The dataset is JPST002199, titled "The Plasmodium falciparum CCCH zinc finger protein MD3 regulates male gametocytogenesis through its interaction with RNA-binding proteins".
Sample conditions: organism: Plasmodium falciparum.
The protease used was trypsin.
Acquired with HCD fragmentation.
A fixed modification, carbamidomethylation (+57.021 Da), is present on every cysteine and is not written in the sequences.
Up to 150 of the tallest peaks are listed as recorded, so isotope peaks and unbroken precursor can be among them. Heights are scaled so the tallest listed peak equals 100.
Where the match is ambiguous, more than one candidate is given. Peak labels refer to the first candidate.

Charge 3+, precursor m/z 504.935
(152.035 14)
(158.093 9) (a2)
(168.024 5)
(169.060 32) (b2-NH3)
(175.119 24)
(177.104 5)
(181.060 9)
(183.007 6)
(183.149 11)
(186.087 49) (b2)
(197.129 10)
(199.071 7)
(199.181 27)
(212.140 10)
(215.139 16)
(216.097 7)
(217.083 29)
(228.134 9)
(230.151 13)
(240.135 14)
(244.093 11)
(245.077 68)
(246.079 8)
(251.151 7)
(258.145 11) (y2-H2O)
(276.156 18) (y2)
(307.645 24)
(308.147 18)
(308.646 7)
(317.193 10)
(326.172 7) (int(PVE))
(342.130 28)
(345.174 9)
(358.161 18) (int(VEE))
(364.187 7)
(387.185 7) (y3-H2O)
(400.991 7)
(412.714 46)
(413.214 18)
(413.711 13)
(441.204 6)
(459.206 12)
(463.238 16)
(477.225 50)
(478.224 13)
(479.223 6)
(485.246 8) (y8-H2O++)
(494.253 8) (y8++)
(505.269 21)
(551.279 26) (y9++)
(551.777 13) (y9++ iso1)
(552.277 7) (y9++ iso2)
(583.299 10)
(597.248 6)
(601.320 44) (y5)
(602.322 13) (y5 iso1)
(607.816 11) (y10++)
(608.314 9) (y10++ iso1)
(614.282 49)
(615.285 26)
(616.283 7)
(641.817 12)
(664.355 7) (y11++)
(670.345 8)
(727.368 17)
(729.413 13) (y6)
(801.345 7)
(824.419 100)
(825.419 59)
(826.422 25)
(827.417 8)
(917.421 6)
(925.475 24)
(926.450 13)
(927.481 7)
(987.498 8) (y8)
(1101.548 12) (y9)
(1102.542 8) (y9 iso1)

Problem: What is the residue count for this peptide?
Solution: Length: 13 residues.

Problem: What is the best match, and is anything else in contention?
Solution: GQLINEEKPVEEK [99%]
Further peaks fit a co-eluting peptide: TKDELTPLHCAAR [z=3] - y1 = 175.12 | b2 = 230.15 | y3 = 317.19 | b3 = 345.17 | y4 = 477.23 | y5 = 614.28 | y6 = 727.37 | y7 = 824.42